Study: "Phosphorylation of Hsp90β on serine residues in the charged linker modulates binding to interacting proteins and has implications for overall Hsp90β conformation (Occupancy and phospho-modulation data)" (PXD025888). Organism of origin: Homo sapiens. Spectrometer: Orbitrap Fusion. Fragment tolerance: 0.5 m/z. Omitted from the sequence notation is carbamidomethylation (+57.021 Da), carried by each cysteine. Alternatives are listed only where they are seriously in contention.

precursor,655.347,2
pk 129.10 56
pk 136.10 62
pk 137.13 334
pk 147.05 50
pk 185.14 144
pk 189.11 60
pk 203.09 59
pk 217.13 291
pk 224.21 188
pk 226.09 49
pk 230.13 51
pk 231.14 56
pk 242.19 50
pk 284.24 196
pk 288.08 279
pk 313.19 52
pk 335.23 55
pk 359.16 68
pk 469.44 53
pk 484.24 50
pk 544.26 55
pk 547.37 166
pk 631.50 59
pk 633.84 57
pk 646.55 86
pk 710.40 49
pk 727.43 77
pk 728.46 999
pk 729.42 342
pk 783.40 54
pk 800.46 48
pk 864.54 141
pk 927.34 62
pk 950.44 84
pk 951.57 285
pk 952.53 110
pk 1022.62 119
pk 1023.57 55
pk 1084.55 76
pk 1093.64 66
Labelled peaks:
185.14,y1 +R(+10)
284.24,y2 +V
484.24,y4 +AE
631.50,y5 +F
728.46,y6 +P
864.54,y7 +K(+8)
951.57,y8 +S
1022.62,y9 +A
1093.64,y10 +A
547.37,y10++
217.13,b2 +TD
288.08,b3 +A
359.16,b4 +A
710.40,y6-H2O
189.11,a2
646.55,prec-H2O++
729.42,y6 isotope
952.53,y8 isotope
1023.57,y9 isotope
Proposed sequence: TDAASK(+8)PFAEVR(+10)
Estimated probability: 99%
Mods: a heavy SILAC label on K6 and a heavy SILAC label on R12
Explained intensity: 69%
Protein match: Peptidyl-prolyl cis-trans isomerase G (PPIG, Q13427)
Protein's organism: Homo sapiens
Measured neutral mass: 1308.679 Da
Order not shown by the fragments: T1-D2, A9-E10